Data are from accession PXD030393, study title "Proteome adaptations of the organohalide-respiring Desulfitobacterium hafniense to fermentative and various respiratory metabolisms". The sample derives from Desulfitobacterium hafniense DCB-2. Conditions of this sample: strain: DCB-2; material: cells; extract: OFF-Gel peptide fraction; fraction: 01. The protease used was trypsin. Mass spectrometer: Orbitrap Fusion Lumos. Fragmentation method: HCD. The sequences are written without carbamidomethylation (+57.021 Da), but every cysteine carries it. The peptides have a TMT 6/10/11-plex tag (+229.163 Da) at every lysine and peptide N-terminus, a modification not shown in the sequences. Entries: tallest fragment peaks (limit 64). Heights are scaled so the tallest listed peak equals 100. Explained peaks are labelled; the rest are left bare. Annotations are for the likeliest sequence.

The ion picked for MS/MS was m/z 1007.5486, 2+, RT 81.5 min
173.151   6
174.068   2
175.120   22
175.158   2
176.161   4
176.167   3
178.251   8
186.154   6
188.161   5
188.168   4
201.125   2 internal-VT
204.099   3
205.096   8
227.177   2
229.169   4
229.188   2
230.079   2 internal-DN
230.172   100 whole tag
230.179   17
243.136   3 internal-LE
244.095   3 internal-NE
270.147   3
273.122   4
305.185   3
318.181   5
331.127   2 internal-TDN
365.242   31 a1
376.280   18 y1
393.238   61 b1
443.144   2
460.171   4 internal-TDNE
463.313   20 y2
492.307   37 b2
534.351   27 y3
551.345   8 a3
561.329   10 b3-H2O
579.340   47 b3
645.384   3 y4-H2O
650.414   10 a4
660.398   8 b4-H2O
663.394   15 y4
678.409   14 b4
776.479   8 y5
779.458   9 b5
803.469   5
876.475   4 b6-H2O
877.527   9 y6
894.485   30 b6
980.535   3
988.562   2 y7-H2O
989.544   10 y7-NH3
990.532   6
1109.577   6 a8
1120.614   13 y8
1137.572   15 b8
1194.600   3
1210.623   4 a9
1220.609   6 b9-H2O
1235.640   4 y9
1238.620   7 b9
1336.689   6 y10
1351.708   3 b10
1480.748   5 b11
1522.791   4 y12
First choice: YVSVTDNETLEASK (almost certain)
Mods: only the fixed ones | Elemental formula: C82[13C]8H146N18[15N]2O31 | Mass error: +7.7 ppm | Explained intensity: 81% | Backbone bonds with an ion: 12 of 13 | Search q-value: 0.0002 | Protein match: Tryptophan synthase beta chain (trpB, B8FVH6) | Position in protein: 331-344 | Protein's organism: Desulfitobacterium hafniense | Observed mass: 2013.083 Da | Residues the ladder does not order: N7-E8